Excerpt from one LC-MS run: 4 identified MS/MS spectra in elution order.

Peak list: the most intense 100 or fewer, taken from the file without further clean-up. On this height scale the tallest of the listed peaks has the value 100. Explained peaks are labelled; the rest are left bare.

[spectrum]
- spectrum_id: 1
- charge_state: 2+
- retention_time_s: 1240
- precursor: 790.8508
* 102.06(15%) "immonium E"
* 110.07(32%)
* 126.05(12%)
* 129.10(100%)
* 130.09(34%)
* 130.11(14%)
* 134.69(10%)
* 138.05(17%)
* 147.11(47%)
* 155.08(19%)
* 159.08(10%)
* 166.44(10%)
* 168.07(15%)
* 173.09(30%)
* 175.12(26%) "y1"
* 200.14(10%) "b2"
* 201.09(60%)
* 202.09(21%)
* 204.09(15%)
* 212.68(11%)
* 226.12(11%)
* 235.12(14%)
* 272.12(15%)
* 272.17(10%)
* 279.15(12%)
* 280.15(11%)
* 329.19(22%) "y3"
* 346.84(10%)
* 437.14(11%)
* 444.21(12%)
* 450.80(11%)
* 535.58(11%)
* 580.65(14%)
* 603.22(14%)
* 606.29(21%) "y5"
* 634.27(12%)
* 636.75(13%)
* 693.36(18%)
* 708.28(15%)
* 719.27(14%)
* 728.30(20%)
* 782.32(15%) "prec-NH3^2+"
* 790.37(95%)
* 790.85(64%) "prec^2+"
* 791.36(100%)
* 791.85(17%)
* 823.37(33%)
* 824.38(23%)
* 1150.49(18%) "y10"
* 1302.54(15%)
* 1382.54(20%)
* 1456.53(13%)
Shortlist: {"KASGSENEGDYNPGR": "strong, 90%"}
PTMs: none | Precursor mass error: +0.5 ppm | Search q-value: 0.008 | Measured neutral mass: 1579.687 Da

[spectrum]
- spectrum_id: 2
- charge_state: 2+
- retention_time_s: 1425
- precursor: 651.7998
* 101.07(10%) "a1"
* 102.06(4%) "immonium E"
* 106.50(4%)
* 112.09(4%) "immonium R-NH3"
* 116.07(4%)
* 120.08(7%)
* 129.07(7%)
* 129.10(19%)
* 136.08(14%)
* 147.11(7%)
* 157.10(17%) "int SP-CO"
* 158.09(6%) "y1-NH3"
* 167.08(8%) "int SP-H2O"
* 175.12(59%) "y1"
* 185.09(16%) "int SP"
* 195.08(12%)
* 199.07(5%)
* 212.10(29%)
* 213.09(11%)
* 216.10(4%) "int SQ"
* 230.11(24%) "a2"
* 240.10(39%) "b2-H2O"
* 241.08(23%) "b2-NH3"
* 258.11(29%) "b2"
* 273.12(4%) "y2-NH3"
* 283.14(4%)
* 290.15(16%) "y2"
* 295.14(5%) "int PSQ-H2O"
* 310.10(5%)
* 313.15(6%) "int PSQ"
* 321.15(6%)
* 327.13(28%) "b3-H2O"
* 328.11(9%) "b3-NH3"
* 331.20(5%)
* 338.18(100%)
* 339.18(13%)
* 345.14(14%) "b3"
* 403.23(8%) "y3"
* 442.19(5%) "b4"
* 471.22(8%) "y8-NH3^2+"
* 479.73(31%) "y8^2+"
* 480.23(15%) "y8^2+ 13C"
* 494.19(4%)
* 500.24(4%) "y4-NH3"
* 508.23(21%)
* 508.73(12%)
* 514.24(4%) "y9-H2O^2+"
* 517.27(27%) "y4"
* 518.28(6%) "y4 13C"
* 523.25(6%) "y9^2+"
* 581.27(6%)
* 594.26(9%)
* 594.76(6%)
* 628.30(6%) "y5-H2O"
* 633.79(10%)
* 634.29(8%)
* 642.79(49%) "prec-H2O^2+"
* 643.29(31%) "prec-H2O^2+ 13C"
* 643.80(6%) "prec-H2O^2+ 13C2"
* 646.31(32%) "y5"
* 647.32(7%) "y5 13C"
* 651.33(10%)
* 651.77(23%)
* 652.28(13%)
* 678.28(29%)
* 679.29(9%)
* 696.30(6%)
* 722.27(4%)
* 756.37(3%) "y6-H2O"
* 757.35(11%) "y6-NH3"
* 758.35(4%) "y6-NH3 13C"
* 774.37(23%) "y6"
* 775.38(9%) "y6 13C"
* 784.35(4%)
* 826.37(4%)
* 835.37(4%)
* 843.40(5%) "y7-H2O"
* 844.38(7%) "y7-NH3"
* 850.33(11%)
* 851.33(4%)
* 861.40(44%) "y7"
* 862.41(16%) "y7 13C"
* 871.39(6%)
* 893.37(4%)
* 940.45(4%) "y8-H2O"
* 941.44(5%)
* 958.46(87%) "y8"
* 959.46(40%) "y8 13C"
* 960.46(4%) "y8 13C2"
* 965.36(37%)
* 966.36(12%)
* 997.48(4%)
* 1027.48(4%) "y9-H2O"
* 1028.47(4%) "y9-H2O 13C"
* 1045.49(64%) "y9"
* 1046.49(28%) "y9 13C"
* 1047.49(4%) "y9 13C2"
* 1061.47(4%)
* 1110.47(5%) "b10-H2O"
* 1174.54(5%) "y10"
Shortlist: {"QESPSQENIDR": "very strong, 99%"}
PTMs: none | Precursor mass error: +0.2 ppm | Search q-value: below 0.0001 | Measured neutral mass: 1301.585 Da

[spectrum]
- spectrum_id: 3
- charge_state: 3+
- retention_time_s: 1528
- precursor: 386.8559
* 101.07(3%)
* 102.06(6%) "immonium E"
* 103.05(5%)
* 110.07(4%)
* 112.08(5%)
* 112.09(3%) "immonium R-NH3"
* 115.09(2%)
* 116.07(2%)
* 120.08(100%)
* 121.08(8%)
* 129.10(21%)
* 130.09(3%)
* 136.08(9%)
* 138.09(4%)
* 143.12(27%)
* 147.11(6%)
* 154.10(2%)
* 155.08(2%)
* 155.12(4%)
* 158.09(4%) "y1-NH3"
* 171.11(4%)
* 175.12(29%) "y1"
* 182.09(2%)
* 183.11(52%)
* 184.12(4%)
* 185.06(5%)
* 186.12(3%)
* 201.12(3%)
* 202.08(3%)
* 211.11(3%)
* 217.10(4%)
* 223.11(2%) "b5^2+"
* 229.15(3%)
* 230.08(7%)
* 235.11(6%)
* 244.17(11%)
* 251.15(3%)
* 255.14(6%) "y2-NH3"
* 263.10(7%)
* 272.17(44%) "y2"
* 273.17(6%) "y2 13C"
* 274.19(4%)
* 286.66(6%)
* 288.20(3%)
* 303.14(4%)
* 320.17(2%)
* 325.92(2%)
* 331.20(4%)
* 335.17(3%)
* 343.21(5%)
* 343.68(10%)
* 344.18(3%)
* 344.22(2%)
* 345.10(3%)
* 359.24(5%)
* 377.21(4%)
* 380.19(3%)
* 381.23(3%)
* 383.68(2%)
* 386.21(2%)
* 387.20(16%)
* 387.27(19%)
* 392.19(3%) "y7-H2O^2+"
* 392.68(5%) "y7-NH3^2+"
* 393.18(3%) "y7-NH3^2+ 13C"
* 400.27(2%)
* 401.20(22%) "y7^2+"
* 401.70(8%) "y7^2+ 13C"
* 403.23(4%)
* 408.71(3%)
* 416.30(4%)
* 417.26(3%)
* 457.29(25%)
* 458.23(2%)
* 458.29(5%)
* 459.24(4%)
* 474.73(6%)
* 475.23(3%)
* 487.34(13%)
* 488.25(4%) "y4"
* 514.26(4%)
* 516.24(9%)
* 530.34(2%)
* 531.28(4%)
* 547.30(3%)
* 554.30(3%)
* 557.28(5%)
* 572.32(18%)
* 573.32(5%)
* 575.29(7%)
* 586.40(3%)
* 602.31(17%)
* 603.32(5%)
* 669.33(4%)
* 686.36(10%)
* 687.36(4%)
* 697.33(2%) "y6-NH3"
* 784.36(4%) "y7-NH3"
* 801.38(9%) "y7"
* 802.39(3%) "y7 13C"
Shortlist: {"RGSGSPEDTPR": "strong, 90%"}
PTMs: none | Precursor mass error: +2.9 ppm | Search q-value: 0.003 | Measured neutral mass: 1157.546 Da

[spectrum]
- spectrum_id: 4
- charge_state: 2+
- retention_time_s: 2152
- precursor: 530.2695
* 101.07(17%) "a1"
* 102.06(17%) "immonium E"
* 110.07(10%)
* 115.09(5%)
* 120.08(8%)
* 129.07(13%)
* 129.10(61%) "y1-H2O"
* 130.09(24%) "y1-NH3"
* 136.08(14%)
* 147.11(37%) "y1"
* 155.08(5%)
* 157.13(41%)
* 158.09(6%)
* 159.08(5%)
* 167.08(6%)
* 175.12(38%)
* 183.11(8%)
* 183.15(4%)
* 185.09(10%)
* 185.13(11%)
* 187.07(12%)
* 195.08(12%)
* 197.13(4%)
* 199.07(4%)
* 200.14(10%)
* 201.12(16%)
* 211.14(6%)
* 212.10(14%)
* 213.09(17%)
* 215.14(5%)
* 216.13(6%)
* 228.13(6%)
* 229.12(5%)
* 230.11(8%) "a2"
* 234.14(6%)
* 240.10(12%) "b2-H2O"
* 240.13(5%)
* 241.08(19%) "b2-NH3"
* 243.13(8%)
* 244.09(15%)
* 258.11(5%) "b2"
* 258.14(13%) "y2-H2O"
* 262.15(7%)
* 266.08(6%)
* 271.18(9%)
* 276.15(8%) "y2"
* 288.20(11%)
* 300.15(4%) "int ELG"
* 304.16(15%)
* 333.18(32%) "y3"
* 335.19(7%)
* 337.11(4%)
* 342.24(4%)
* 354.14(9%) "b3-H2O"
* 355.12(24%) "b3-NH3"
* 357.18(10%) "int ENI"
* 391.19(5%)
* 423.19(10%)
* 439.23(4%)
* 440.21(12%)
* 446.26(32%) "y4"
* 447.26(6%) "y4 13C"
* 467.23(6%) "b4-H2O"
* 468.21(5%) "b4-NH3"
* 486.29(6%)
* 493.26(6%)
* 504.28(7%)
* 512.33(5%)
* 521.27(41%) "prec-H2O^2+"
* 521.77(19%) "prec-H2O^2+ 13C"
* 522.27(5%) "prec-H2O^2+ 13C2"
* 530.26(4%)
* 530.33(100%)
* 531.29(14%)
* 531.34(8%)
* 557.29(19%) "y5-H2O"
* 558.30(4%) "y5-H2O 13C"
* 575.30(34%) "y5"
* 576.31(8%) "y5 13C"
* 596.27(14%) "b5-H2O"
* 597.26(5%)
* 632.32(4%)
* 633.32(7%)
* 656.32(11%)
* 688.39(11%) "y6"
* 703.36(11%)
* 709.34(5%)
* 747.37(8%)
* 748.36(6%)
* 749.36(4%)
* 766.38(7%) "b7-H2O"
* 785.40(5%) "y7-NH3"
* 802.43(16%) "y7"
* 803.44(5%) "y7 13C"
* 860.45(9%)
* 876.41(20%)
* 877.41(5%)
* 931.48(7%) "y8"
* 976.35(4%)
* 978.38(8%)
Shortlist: {"QENIELGEK": "very strong, 99%"}
PTMs: none | Precursor mass error: +0.0 ppm | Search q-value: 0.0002 | Measured neutral mass: 1058.524 Da

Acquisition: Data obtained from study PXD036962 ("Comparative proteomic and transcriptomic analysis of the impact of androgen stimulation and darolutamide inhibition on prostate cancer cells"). The sample is from Homo sapiens. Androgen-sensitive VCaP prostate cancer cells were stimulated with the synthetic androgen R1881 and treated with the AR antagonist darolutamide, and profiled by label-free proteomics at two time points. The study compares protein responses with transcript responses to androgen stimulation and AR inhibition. The sample: strain: VCaP; material: prostate cancer cell line. Proteins were subjected to digestion with trypsin. Peptides were fragmented with HCD and the spectra were recorded on Q Exactive Plus.